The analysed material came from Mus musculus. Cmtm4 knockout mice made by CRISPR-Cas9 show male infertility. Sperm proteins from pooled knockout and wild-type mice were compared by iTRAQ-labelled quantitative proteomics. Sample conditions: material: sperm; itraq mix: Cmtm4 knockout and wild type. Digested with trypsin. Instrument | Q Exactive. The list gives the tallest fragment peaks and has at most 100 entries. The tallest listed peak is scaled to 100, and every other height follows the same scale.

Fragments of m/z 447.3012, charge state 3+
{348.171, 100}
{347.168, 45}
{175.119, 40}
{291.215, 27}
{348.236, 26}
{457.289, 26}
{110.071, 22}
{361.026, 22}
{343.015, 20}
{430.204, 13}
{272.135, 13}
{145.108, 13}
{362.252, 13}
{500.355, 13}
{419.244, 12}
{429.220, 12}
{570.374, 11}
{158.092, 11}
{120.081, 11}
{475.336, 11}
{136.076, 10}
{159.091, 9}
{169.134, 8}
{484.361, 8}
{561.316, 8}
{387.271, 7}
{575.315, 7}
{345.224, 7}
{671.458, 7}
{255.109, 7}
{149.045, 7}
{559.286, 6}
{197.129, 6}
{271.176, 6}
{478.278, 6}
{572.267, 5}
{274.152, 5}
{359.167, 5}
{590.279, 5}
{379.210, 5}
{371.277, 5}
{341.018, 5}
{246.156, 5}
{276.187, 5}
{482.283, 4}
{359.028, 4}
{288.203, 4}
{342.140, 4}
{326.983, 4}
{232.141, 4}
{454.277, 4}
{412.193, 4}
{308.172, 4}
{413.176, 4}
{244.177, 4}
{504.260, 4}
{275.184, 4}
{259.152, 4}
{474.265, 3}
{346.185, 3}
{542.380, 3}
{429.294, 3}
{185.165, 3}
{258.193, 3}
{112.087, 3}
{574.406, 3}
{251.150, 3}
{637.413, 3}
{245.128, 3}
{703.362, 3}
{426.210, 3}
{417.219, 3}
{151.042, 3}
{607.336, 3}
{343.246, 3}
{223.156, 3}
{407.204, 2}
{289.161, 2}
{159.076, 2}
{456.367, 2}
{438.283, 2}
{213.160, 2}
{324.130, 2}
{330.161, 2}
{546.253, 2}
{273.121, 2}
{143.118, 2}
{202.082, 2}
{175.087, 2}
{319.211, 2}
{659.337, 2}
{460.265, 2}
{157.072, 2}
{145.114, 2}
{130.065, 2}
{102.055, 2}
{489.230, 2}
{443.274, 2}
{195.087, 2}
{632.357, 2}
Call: [iTRAQ4plex]-VVNIVPVIAK[iTRAQ4plex]
Match confidence: good
Chemical formula: C58[13C]6H114N14[15N]2O14 | Bonds covered: 9 of 9 | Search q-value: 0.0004 | Protein: Septin-9 (Septin9, Q80UG5) | Position in protein: 434-443
Explained peaks: 145.108 -> whole tag, 244.177 -> b(1), 291.215 -> y(1), 343.246 -> b(2), 345.224 -> y(2)-NH3, 362.252 -> y(2), 429.294 -> a(3), 457.289 -> b(3), 475.336 -> y(3), 542.380 -> a(4), 570.374 -> b(4), 574.406 -> y(4), 671.458 -> y(5)